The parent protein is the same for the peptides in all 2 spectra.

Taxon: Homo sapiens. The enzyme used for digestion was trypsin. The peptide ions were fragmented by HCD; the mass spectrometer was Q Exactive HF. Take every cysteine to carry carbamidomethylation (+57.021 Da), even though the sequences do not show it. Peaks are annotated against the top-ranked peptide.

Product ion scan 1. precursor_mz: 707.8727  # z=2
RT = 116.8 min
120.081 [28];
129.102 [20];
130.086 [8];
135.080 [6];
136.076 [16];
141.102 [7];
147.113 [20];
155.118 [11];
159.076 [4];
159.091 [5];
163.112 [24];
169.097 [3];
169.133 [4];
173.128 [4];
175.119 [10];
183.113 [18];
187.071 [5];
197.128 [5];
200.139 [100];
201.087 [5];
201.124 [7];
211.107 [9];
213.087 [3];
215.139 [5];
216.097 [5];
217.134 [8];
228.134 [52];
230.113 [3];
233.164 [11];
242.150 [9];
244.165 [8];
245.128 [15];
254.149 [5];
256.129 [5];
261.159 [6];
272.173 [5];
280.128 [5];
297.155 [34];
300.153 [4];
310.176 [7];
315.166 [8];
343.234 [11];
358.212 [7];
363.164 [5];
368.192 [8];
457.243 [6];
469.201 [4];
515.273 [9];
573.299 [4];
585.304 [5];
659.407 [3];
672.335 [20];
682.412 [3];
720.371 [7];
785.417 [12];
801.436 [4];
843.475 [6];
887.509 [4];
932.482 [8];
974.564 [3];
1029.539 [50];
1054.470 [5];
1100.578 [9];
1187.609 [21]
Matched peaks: immonium F (120.08), y1-H2O (129.10), y1-NH3 (130.09), immonium Y (136.08), internal AP-CO (141.10), y1 (147.11), internal SA (159.08), internal AP (169.10), internal LS-CO (173.13), internal LS-H2O (183.11), a2 (200.14), internal LS (201.12), b2-NH3 (211.11), internal SQ (216.10), internal PF-CO (217.13), b2 (228.13), internal FI-CO (233.16), internal PF (245.13), internal SAP (256.13), internal FI (261.16), b3-H2O (297.16), y2 (310.18), b3 (315.17), internal PFI (358.21), internal SQF (363.16), b4-H2O (368.19), y3 (457.24), y8 2+ (515.27), internal PFISQ (573.30), y4 (585.30), y5 (672.34), internal PFISQF (720.37), y6 (785.42), y7 (932.48), y8 (1029.54), y9 (1100.58), y10 (1187.61)
Sequence: NLSAPFISQFYK 99%

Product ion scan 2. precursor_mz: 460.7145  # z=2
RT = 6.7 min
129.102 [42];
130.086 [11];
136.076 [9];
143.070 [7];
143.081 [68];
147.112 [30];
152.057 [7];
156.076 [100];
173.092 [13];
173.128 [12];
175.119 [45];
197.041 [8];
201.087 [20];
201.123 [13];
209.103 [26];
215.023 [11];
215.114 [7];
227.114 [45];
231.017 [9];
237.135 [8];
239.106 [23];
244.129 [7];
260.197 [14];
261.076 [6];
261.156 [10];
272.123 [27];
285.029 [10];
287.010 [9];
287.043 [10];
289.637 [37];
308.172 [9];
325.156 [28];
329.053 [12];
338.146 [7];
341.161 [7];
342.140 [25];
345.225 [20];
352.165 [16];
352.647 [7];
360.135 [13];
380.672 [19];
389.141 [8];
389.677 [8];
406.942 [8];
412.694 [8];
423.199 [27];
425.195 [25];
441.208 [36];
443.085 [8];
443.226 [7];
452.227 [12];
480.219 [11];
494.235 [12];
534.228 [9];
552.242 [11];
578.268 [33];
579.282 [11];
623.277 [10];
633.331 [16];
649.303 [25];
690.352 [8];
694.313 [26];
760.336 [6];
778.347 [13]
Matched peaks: b2 (143.08), y1 (156.08), internal AE-CO (173.09), internal AE (201.09), y2-H2O (209.10), y2 (227.11), internal HV (237.14), a3 (244.13), b3 (272.12), y5 2+ (289.64), internal AHV (308.17), y6 2+ (325.16), internal EAH (338.15), y3 (342.14), y7-H2O 2+ (380.67), y7 2+ (389.68), y4-H2O (423.20), y8 2+ (425.20), y4 (441.21), a5 (452.23), b5 (480.22), y5 (578.27), b6 (579.28), y6 (649.30), b7 (694.31), y7-H2O (760.34), y7 (778.35)
Sequence: AAEAHVDAH 99%

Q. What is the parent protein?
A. Adenosine kinase (ADK, P55263).

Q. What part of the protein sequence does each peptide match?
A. AAEAHVDAH (120-128), NLSAPFISQFYK (213-224).

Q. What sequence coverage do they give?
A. 6%, that is 21 of 362 residues.